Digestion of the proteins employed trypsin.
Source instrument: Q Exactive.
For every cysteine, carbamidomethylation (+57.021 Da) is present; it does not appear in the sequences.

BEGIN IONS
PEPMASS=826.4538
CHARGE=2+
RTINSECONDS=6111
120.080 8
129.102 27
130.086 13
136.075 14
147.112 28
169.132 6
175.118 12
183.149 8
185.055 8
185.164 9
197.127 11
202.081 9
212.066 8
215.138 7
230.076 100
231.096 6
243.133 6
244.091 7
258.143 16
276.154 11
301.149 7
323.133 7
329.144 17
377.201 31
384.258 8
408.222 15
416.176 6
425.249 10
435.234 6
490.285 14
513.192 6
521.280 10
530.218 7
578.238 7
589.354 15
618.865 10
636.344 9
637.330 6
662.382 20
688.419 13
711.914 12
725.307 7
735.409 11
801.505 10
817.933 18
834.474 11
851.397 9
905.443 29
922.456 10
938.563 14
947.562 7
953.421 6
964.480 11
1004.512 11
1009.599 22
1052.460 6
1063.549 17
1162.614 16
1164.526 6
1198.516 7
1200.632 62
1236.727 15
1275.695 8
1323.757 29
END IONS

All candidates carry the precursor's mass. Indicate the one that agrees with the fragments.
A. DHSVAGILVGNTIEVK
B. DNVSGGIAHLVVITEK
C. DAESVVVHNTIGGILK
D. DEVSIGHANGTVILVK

B, DNVSGGIAHLVVITEK.

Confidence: very high
Peak assignments: {"y1-H2O": 129.102, "y1-NH3": 130.086, "y1": 147.112, "internal IT-H2O": 197.127, "a2": 202.081, "b2-H2O": 212.066, "internal IT": 215.138, "b2": 230.076, "internal TE": 231.096, "y2-H2O": 258.143, "y2": 276.154, "a3": 301.149, "b3": 329.144, "y3": 377.201, "b4": 416.176, "y4": 490.285, "b6-NH3": 513.192, "b6": 530.218, "y5": 589.354, "y12++": 618.865, "y13++": 662.382, "y6": 688.419, "y14++": 711.914, "y7": 801.505, "precursor-NH3++": 817.933, "b9": 851.397, "y8": 938.563, "b10": 964.480, "y9": 1009.599, "b11": 1063.549, "b12": 1162.614, "y12": 1236.727, "b13": 1275.695, "y13": 1323.757}